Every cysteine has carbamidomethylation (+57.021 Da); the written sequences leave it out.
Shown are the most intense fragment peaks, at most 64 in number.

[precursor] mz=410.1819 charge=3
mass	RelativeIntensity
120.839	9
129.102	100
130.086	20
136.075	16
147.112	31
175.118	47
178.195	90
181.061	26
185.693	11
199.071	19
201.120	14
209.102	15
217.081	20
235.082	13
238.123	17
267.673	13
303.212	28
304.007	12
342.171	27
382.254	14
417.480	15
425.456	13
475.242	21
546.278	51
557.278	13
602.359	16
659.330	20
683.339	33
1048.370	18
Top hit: EDDSVHAYHR
ID confidence: 0.90
Lower-ranked matches: none in contention
Elemental formula: C51H73N17O19; Theoretical neutral mass: 1227.5269 Da; Precursor mass error: -2.4 ppm; Share of listed intensity explained: 31%; Cleavages seen: 4 of 9
Peak assignments: y1 (175.118); y3 (475.242); y3²⁺ (238.123); y4 (546.278); y5 (683.339); y5²⁺ (342.171); a2 (217.081); imm Y (136.075)

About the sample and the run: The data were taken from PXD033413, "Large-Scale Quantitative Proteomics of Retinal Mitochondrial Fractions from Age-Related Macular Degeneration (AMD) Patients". Sample organism: Homo sapiens. Recorded for this sample: material: retinal pigment epithelium, organelle-enriched fraction; clinical group: early AMD (Minnesota Grading System stage 2). Digestion of the proteins employed trypsin. The mass spectrometer used for acquisition was Orbitrap Fusion Lumos.